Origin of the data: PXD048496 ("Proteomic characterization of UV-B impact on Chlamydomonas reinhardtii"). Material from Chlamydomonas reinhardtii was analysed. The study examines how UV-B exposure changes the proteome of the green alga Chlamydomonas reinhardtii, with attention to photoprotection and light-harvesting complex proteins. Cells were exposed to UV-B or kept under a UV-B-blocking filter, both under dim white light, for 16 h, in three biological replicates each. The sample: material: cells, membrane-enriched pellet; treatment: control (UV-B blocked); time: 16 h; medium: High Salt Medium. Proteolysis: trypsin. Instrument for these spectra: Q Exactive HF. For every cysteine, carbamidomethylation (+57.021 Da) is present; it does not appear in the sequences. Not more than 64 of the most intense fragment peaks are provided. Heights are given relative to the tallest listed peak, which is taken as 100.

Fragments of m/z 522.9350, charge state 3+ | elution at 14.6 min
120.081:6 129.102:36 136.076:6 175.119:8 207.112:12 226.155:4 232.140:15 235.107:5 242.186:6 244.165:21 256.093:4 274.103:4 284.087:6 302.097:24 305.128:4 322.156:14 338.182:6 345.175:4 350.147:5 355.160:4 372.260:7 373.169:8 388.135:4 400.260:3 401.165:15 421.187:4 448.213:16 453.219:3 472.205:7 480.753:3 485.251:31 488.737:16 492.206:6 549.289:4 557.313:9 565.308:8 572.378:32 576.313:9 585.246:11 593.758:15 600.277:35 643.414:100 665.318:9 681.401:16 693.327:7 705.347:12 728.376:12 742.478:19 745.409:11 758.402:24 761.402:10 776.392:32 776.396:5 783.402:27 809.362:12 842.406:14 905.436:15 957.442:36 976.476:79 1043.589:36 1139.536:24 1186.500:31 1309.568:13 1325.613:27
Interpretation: LKWYAEAEKTN(+0.98)GR, probability 0.95
Molecular formula: C70H107N19O22
Calculated monoisotopic mass: 1565.7838 Da
Precursor error: -0.4 ppm
Intensity explained: 30%
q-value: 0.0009
Peak identities:
120.081 6 ?
129.102 36 ?
136.076 6 Imm-Y
175.119 8 y1
207.112 12 ?
226.155 4 ?
232.140 15 y2
235.107 5 ?
242.186 6 b2
244.165 21 ?
256.093 4 TN(+0.98)G-H2O internal
274.103 4 TN(+0.98)G internal
284.087 6 ?
302.097 24 ?
305.128 4 ?
322.156 14 ?
338.182 6 ?
345.175 4 KTN(+0.98) internal
350.147 5 ?
355.160 4 ?
372.260 7 ?
373.169 8 ?
388.135 4 ?
400.260 3 ?
401.165 15 AEAE internal
421.187 4 WYA internal
448.213 16 y4
453.219 3 y8(2+)
472.205 7 ?
480.753 3 ?
485.251 31 ?
488.737 16 y9(2+)
492.206 6 ?
549.289 4 ?
557.313 9 ?
565.308 8 ?
572.378 32 ?
576.313 9 y5
585.246 11 ?
593.758 15 ?
600.277 35 ?
643.414 100 ?
665.318 9 ?
681.401 16 ?
693.327 7 ?
705.347 12 y6
728.376 12 ?
742.478 19 ?
745.409 11 ?
758.402 24 ?
761.402 10 ?
776.392 32 y7
776.396 5 ?
783.402 27 ?
809.362 12 ?
842.406 14 ?
905.436 15 y8
957.442 36 ?
976.476 79 y9
1043.589 36 ?
1139.536 24 y10
1186.500 31 ?
1309.568 13 ?
1325.613 27 y11